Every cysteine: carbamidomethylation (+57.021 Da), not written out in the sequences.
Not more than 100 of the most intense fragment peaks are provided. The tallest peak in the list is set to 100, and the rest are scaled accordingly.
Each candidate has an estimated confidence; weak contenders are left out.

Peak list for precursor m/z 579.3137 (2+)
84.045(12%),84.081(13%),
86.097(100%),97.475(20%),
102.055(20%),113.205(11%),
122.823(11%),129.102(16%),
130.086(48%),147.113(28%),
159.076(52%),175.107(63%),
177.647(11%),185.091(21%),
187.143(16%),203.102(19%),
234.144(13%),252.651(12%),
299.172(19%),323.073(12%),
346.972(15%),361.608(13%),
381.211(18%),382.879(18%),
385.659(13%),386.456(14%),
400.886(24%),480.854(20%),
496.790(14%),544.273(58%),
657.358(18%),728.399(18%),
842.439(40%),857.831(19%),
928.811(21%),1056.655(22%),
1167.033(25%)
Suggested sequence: TTLNAIYFSK
Posterior probability: 99%
Also possible: nothing close
Modifications: none; Calculated mass: 1156.6128 Da; Bonds covered: 8 of 9; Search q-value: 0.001; Neutral mass: 1156.613 Da; Order not shown by the fragments: none
Marked peaks: Imm-K-NH3 = 84.081 | Imm-L/I = 86.097 | y1-H2O = 129.102 | y1-NH3 = 130.086 | y1 = 147.113 | a2 = 175.107 | b2-H2O = 185.091 | b2 = 203.102 | y2 = 234.144 | internal-LNA = 299.172 | y3 = 381.211 | y4 = 544.273 | y5 = 657.358 | y6 = 728.399 | y7 = 842.439

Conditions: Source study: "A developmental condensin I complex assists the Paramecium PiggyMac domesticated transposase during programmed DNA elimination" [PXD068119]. The sample is from Paramecium tetraurelia. Protein digestion was performed with trypsin. MS/MS acquired on timsTOF Pro 2.